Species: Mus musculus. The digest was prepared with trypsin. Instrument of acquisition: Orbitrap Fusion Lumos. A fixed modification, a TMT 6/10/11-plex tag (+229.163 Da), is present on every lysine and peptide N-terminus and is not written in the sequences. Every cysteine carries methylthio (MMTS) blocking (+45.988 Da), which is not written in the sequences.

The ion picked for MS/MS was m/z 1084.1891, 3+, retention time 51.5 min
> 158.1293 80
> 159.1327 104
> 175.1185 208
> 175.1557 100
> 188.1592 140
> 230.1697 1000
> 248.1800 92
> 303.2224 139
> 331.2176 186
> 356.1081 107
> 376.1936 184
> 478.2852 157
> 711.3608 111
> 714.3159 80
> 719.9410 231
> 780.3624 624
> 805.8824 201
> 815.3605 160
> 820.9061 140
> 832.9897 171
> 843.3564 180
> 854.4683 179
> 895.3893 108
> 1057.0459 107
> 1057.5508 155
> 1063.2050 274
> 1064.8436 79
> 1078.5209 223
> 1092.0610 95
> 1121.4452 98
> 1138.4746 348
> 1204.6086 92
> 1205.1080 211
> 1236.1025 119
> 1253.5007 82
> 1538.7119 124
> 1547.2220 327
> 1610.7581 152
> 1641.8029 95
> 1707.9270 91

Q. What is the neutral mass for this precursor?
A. Subtract 1.00728 from the m/z and multiply the result by 3: 3249.545 Da.

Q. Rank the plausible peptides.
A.
* TFCSEPEKVDKDNEDFQESNR	0.99

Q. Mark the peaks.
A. 175.12 y1, 230.17 intact tag, 303.22 a1, 331.22 b1, 376.19 y3, 478.29 b2, 714.32 b4, 780.36 y6, 805.88 y11^2, 815.36 a5, 820.91 b10^2, 843.36 b5, 895.39 y7, 1057.05 b12^2, 1057.55 b12^2 iso1, 1078.52 precursor-17^3, 1121.45 y9-17, 1138.47 y9, 1204.61 y16^2, 1205.11 y16^2 iso1, 1236.10 b15^2, 1253.50 y10, 1538.71 b20^2, 1610.76 y11

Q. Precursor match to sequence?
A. Error -2.2 ppm vs. calculated m/z 1084.1915.